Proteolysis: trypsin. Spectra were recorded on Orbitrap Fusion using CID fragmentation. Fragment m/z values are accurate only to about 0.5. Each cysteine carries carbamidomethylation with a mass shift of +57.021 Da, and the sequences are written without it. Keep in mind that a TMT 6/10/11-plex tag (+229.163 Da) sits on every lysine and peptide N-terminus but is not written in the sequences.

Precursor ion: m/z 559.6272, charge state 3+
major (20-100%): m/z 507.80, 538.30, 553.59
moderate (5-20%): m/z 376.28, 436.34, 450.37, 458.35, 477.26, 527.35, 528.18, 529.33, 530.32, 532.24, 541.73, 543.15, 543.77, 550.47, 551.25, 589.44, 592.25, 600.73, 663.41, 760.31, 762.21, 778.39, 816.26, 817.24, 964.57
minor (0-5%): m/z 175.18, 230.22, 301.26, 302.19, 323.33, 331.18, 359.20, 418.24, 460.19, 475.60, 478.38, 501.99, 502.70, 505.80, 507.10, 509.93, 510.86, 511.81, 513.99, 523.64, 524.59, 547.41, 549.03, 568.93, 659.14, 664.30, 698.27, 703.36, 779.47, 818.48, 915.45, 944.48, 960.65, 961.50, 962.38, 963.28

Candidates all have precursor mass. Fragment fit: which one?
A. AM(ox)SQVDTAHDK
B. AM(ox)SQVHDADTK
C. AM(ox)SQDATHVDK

The answer is AM(ox)SQVHDADTK, option B. For the b and y ions, the match counts are 7 for A, 13 for B and 7 for C.

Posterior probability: 99%
Peak assignments:
376.28	y1
477.26	y2
592.25	y3
778.39	y5
915.45	y6
458.35	y6 2+
301.26	b1
762.21	b5
450.37	b6 2+
543.15	b8 2+
600.73	b9 2+
760.31	y5-H2O
507.80	y7 2+ or b7 2+
663.41	y4 or b4
553.59	parent-H2O 3+
478.38	y2 isotope
779.47	y5 isotope